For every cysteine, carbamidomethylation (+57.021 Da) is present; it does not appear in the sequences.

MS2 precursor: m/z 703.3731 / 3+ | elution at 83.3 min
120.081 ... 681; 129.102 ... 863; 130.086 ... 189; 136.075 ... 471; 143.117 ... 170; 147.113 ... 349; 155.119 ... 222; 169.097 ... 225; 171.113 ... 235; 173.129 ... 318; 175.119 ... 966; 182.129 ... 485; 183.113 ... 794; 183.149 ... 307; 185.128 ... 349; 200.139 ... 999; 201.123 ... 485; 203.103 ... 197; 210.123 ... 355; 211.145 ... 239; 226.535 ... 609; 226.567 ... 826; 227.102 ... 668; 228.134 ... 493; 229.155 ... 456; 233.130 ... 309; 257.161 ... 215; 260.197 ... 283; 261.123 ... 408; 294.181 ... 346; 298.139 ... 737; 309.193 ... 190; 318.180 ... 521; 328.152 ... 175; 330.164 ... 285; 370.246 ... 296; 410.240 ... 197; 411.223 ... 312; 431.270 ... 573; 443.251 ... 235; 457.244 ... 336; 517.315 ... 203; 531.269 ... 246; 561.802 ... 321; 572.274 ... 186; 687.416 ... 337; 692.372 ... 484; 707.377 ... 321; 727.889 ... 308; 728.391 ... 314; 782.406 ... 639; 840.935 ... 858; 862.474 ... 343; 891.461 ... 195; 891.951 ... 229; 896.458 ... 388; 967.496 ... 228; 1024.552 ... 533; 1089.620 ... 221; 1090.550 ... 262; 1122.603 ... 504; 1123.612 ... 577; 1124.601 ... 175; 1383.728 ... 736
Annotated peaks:
imm F 120.081
y1-H2O 129.102
y1-NH3 130.086
imm Y 136.075
y1 147.113
a2 200.139
b2-H2O 210.123
b2 228.134
y2 294.181
int. PEA 298.139
b3-H2O 309.193
int. TPE 328.152
b4-H2O 410.240
b4-NH3 411.223
y3 457.244
y4 572.274
y11 2+ 692.372
b7-H2O 707.377
y12 2+ 727.889
y12 2+ isotope 728.391
y6 782.406
y14 2+ 840.935
y15 2+ 891.461
y7 896.458
b9-H2O 967.496
y8 1024.552
y9 1123.612
y11 1383.728
Possible peptides:
1) QVVTPEAPYVKNPLDYFK (very high, 99%)
PTMs: none; Molecular formula: C100H150N22O28; Theoretical neutral mass: 2107.0990 Da; Explained intensity: 48%; Bond coverage: 13 of 17; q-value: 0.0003; Species: Fervidobacterium changbaicum; Precursor neutral mass: 2107.097 Da; Cleavage: one end was not made by the enzyme; Residues the ladder does not order: Q1-V2, P5-E6, P8-Y9, P13-L14

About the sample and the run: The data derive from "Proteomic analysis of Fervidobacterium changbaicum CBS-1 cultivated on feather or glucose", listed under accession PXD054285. In terms of species, the sample is from Fervidobacterium changbaicum. Experimental condition: strain: CBS-1; genome: CP026721. Enzyme used for proteolysis: trypsin. Instrument: Orbitrap Exploris 480.